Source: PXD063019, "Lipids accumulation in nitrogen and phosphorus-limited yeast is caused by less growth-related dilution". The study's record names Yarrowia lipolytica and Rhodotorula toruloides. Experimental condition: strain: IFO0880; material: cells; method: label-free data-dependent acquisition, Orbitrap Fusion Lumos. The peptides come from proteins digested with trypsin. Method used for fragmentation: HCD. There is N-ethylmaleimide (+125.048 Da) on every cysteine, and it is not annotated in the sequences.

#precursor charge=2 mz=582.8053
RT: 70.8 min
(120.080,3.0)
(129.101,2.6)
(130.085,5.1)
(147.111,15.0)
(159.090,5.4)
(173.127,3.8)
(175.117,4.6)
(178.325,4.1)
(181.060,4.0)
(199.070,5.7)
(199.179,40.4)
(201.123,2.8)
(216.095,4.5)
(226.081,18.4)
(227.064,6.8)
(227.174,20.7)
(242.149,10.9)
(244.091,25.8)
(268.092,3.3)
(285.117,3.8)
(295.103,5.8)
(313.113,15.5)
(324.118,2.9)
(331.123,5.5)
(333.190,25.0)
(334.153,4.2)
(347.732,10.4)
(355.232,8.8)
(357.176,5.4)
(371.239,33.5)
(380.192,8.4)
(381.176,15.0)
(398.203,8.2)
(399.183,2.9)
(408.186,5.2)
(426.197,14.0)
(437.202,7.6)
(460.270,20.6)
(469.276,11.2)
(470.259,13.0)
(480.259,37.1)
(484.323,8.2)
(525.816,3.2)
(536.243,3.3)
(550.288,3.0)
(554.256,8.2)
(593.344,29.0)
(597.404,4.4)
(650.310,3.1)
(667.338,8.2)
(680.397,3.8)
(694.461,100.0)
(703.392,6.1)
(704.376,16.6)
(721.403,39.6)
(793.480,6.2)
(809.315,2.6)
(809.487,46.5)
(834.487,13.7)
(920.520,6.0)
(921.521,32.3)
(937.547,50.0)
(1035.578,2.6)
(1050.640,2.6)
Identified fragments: y1 147.111; y2 333.190; y3 480.259; y4 593.344; y5 721.403; y6 834.487; y7 921.521; y8 1035.578; b2 244.091; b3 331.123; y1-H2O 129.101; y1-NH3 130.085; y5-NH3 704.376; b2-H2O 226.081; b2-NH3 227.064; b3-H2O 313.113; b4-H2O 426.197; b5-H2O 554.256; b6-H2O 667.338; a2 216.095; int(LQI) 355.232; imm(F) 120.080; imm(W) 159.090
Candidates:
- ENSLQIFWK (99%)
PTMs: none
Mass error: -1.3 ppm
Cleavages seen: 8 of 8
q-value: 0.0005